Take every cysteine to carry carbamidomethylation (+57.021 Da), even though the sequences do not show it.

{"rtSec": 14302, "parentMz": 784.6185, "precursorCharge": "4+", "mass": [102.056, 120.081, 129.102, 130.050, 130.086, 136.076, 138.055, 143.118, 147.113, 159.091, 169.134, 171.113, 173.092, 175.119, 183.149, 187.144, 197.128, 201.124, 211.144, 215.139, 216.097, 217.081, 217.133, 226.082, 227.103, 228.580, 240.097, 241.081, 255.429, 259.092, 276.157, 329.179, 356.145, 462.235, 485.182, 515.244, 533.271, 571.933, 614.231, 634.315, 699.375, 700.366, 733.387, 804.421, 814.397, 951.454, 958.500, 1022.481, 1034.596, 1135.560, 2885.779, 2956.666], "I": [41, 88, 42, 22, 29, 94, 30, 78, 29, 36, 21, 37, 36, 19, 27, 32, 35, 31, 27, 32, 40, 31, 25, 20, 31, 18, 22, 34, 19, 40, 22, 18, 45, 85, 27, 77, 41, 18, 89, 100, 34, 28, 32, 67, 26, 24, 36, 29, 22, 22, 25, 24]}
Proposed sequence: AVTNEPEEEELATLSEEEIAM(ox)AVTAWEK
Estimated confidence: strong
Chemical formula: C134H211N31O53S | Theoretical neutral mass: 3134.4489 Da | Error: -1.3 ppm | Share of listed intensity explained: 49% | Bonds covered: 12 of 27 | Protein: Methionine--tRNA ligase, cytoplasmic (MARS1, P56192) | Location: 215-242 | Order not fixed by the main ion series: A1-V2, T3-E5, P6-E18
Fragment annotation: 102.056 is E immonium | 129.102 is y1-H2O+ | 130.086 is y1-NH3+ | 143.118 is a2+ | 147.113 is y1+ | 159.091 is W immonium | 171.113 is b2+ | 276.157 is y2+ | 356.145 is internal-EPE | 462.235 is y3+ | 515.244 is b5+ | 533.271 is y4+ | 614.231 is internal-PEEEE | 634.315 is y5+ | 733.387 is y6+ | 804.421 is y7+ | 951.454 is y8+ | 958.500 is y9-CH4SO+ | 1022.481 is y9+ | 1135.560 is y10+

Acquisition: The sample originates from Homo sapiens. The digest was prepared with trypsin. Peptide fragmentation: HCD.